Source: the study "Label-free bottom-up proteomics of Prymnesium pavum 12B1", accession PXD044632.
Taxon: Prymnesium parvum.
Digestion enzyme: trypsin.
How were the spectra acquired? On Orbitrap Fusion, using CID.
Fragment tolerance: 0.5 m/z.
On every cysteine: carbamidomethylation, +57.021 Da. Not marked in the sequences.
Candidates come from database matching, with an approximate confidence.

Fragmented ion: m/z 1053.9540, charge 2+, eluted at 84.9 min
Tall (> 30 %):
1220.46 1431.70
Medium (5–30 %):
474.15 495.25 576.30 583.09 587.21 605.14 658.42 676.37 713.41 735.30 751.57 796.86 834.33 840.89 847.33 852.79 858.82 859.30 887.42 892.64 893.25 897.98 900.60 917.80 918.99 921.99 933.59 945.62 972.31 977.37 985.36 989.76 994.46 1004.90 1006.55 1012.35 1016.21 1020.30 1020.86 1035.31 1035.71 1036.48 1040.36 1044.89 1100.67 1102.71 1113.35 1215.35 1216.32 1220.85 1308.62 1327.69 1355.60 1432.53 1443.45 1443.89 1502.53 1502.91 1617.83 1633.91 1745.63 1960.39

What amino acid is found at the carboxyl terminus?
Lysine (K)

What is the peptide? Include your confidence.
YTGPADAPNPEFNYEYMK
Probability correct: 99%

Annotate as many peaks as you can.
{"587.21": "b6-H2O", "605.14": "b6", "658.42": "b7-H2O", "676.37": "b7", "847.33": "y6", "887.42": "b9", "893.25": "y15++", "921.99": "y16++", "977.37": "y7-NH3", "994.46": "y7", "1044.89": "precursor-H2O++", "1113.35": "b11", "1220.46": "y9", "1431.70": "y11", "1432.53": "y11 isotope", "1502.53": "y12", "1617.83": "y13"}

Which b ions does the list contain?
b6, b7, b9 and b11.